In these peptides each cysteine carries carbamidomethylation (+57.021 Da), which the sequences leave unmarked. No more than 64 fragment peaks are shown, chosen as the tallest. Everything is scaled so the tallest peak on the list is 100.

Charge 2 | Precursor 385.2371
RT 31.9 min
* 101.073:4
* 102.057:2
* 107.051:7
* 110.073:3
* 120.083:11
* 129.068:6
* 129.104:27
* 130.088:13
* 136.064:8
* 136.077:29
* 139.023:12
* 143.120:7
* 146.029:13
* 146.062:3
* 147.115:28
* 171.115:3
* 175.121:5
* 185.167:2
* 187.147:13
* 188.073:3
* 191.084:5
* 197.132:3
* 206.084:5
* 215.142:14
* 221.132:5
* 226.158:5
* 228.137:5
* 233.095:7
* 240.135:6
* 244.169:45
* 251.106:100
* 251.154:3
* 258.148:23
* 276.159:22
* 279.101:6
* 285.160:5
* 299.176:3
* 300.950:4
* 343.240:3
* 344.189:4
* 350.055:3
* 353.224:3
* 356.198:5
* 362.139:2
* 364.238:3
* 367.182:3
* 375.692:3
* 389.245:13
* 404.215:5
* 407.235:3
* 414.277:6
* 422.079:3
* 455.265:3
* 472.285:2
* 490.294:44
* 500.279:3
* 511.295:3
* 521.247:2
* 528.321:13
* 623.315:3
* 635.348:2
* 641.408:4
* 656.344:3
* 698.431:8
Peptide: AGLNAVPK
Conf.: confident, 99%
Lower-ranked matches: none found
PTMs: none; Calculated mass: 768.4494 Da; Matched intensity: 29%; Bond coverage: 7 of 7; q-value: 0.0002; Neutral mass: 768.460 Da
Peak labels:
147.115: y1 +K
244.169: y2 +P
343.240: y3 +V
414.277: y4 +A
528.321: y5 +N
641.408: y6 +L
698.431: y7 +G
129.068: b2 +AG
356.198: b4 +LN
129.104: y1-18
130.088: y1-17
226.158: y2-18
511.295: y5-17
101.073: a2
285.160: int GLN
299.176: int LNA

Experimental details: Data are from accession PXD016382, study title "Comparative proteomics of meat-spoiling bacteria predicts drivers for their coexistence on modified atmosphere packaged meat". Experimental condition: material: bacterial cells; medium: meat simulation medium; time: exponential growth phase. The protein sample was treated with trypsin for digestion. Instrument: Q Exactive HF-X (fragmentation by HCD).